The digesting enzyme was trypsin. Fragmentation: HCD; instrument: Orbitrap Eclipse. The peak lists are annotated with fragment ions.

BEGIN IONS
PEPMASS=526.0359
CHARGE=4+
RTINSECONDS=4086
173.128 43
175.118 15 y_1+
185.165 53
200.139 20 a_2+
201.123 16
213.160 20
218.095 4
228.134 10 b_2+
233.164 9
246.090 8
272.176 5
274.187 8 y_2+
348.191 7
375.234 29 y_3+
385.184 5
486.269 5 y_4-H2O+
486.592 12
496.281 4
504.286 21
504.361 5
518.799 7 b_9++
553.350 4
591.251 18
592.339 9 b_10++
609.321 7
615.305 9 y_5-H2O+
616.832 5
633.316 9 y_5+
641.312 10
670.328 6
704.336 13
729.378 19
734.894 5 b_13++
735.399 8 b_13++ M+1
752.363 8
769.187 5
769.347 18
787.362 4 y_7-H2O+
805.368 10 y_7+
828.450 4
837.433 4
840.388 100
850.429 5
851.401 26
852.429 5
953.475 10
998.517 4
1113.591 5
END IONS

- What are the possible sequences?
  NLKPVKPMQFLGDEETVR
Confidence in the match: 0.90

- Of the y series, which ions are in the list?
  y1, y2, y3, y5 and y7.